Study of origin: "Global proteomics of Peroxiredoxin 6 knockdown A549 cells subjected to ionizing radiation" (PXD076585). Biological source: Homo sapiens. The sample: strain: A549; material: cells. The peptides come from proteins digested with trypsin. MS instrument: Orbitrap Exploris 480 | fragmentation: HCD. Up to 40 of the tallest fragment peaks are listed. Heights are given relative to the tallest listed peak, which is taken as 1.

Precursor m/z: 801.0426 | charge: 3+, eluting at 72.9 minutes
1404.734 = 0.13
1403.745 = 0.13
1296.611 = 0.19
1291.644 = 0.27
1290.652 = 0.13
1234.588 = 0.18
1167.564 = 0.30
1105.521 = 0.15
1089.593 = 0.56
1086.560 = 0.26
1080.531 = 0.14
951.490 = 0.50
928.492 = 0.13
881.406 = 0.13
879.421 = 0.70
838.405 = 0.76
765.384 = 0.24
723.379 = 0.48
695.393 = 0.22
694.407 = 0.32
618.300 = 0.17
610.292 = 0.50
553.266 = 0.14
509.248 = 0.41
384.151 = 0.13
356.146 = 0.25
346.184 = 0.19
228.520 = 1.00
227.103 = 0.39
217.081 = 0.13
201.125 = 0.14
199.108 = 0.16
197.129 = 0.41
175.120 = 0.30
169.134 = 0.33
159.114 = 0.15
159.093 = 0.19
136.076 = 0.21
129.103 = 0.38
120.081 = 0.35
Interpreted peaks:
175.120: y1 +R
346.184: y3 +GN
509.248: y4 +Y
610.292: y5 +T
723.379: y6 +L
838.405: y7 +D
951.490: y8 +L
1080.531: y9 +E
1167.564: y10 +S
1296.611: y11 +E
618.300: b5
765.384: b6 +F
879.421: b7 +N
1105.521: b9 +PE
553.266: b9(2+)
199.108: internal PE-CO
217.081: internal ES
227.103: internal PE
356.146: internal PEE
120.081: F immonium
136.076: Y immonium
Interpretation: KPGM(+57.02)FFNPEESELDLTYGNR
Match confidence: 50%
Other contenders: (+57.02)-KPGMFFNPEESELDLTYGNR [10%]; K(+57.02)PGMFFNPEESELDLTYGNR [5%]
Too few site-determining ions to place the modification firmly.